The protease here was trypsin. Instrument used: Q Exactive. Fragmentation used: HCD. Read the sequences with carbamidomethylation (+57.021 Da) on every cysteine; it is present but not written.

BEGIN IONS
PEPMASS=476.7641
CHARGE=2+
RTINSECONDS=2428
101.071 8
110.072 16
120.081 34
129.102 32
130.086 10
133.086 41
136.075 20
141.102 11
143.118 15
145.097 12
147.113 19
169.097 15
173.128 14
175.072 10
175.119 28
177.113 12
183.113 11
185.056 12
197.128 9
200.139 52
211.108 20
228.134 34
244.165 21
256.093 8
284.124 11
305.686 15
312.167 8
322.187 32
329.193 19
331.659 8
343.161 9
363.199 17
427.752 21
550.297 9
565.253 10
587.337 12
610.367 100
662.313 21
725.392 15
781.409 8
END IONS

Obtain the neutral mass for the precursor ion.
951.514 Da, i.e. (m/z − 1.00728) × 2.

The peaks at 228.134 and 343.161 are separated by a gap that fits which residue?
The observed gap, 115.027, agrees with the residue mass of aspartate (D), 115.027.

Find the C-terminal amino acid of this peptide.
R (arginine).

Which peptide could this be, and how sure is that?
{"NLDPALPGR": 0.98}

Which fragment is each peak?
610.367 y6
200.139 a2
228.134 b2
175.119 y1
211.108 b2-NH3
329.193 y3
363.199 y7++
169.097 int PA
305.686 y6++
725.392 y7
284.124 int DPA
141.102 int PA-CO
343.161 b3
312.167 y3-NH3

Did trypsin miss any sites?
No, none.